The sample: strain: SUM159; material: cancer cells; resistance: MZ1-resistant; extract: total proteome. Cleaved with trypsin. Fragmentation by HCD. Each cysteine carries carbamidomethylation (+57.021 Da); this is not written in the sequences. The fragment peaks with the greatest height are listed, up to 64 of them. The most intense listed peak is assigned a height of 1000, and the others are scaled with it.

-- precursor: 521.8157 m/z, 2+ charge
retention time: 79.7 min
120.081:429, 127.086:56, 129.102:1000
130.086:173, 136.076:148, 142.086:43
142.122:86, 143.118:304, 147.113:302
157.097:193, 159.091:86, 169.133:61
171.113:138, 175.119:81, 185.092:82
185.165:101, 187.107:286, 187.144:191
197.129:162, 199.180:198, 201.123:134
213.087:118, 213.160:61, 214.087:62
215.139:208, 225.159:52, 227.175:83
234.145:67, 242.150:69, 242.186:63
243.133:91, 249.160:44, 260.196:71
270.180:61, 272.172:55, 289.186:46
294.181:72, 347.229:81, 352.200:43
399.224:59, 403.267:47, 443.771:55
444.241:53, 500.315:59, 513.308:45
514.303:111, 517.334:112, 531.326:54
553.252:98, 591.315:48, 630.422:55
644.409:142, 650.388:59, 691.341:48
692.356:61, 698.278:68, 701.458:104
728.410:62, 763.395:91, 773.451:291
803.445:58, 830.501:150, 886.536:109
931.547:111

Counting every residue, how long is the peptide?
Residues: 9.

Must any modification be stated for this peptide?
No, none.

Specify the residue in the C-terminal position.
The residue is lysine (K).

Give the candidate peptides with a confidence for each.
VGLELLRDK
P(correct): 0.99

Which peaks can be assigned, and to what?
a2 (129.102), y1-NH3 (130.086), y1 (147.113), b2 (157.097), a3 (242.186), b3 (270.180), b4 (399.224), y7++ (443.771), precursor-NH3++ (513.308), y4-NH3 (514.303), y4 (531.326), y5 (644.409), y6 (773.451), y7 (886.536)

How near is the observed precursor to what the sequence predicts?
-1.3 ppm, based on a calculated m/z of 521.8164.

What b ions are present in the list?
b2, b3 and b4.

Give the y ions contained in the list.
y1, y4, y5, y6 and y7.